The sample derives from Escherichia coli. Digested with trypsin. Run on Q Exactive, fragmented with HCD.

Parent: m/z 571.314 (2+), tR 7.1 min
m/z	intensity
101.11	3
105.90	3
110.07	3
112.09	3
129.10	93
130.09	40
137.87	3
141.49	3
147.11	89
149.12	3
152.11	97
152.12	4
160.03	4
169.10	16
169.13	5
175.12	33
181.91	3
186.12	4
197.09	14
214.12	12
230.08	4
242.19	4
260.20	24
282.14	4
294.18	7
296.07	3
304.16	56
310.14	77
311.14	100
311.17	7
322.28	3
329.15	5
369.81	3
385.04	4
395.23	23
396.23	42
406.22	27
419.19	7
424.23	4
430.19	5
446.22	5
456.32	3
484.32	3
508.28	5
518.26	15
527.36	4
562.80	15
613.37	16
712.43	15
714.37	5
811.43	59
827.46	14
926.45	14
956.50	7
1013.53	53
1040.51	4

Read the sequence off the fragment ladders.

The 2+ precursor ion, m/z 571.314, has neutral mass 1140.613 Da.

y ions: C-terminus first, starting mass water plus a proton (19.018):
y1 175.12: +156.10 = R
y? 484.32: +309.20 = a gap (residues unknown)
y? 613.37: +129.05 = E
y? 712.43: +99.06 = V
y? 827.46: +115.03 = D
y? 956.50: +129.04 = E
y? 1013.53: +57.03 = G
Between the last y ion and the whole peptide (MH+): 128.09 = K

b series, read from the N-terminus, beginning at a proton (1.007):
b2 186.12: +185.11 = possibly G + K (order not shown)
b4 430.19: +244.07 = possibly D + E, or M(+15.99) + P (order not shown)

Reading, N- to C-terminus: KGEDVE[gap 309.20]R (unresolved stretches are given as masses).

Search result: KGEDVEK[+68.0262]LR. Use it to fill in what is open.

309.20: K[+68.0262]L, 309.205 by calculation
Its calculated mass is 1140.614 Da, and the precursor gives 1140.613.

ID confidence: 0.99
Peaks accounted for:
- a1, 101.11
- imm R-NH3, 112.09
- b2-NH3, 169.10
- y1, 175.12
- b2, 186.12
- b4, 430.19
- y3, 484.32
- prec-NH3^2, 562.80
- y4, 613.37
- y5, 712.43
- y6, 827.46
- y7, 956.50
- y8, 1013.53